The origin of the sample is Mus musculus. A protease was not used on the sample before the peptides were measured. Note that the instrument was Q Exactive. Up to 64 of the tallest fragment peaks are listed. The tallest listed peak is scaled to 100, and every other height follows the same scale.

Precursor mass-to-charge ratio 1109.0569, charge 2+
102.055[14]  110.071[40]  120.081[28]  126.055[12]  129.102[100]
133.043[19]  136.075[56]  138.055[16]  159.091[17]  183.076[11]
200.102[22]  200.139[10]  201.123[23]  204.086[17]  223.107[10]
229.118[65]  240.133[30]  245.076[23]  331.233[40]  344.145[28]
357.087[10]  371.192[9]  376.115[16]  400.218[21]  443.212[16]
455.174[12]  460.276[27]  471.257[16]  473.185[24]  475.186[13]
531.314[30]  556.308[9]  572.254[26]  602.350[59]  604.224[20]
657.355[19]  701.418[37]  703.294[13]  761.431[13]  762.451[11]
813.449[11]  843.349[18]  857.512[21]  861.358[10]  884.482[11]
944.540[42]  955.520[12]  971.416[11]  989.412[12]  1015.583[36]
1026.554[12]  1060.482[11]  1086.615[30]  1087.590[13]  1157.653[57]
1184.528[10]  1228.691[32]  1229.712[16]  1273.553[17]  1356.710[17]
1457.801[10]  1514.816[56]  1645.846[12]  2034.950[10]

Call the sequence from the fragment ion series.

The precursor, m/z 1109.0569 with charge state 2+, has neutral mass 2216.099 Da.

From the C-terminus, the y series, with water plus one proton (19.018) as its origin:
y(n) 331.233: +312.215 = a mass that would fit R + R
y(n) 460.276: +129.043 = E
y(n) 531.314: +71.038 = A
y(n) 602.350: +71.036 = A
y(n) 701.418: +99.068 = V
y(n) 857.512: +156.094 = perhaps R, or G + V (order unknown)
y(n) 944.540: +87.028 = S
y(n) 1015.583: +71.043 = A
y(n) 1086.615: +71.032 = A
y(n) 1157.653: +71.038 = A
y(n) 1228.691: +71.038 = A
y(n) 1457.801: +229.110 = perhaps Q + T (order unknown)
y(n) 1514.816: +57.015 = G
y(n) 1645.846: +131.030 = M
Last y ion to whole peptide (MH+): 571.26 = a gap of unknown composition

The b series goes from the N-terminus, and its starting value is a proton (1.007):
b2 229.118: +228.111 = perhaps D + L/I, or E + V, or M + P (order unknown)
b4 443.212: +214.094 = perhaps D + V (order unknown)
b5 572.254: +129.042 = E
b6 703.294: +131.040 = M
b8 861.358: +158.064 = perhaps A + S, or G + T (order unknown)
b9 989.412: +128.054 = Q

Across the two ladders, b 861.358 to the complement of y 1457.801: 101.05 = T

These steps get as far as [228.111][214.094]EMGTQAAAAS[156.094]VAAE[312.215], leaving the gaps open.

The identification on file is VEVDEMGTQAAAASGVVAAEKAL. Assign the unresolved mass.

228.111 = VE (calculated 228.111)
214.094 = VD (calculated 214.095)
156.094 = GV (calculated 156.090)
312.215 = KAL (calculated 312.216)
The whole peptide comes to 2216.099 Da, against 2216.099 measured.

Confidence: high
Fragment matches: b2 (229.118), y6 (602.350), y13 (1157.653), y17 (1514.816), y10 (944.540), y3 (331.233), y7 (701.418), y11 (1015.583), y14 (1228.691), y5 (531.314), y12 (1086.615), internal EVD (344.145), y4 (460.276), b5 (572.254), internal EVDE (473.185), internal DE (245.076), a2 (201.123), internal QA (200.102), y9 (857.512), internal AAEK (400.218), b8-H2O (843.349), internal DEM (376.115), b4 (443.212), immonium E (102.055), internal VDEM (475.186), b6 (703.294), b9 (989.412), y18 (1645.846), b9-H2O (971.416), internal KA (200.139), y16 (1457.801), b12-H2O (1184.528), b8 (861.358), internal VAAE (371.192)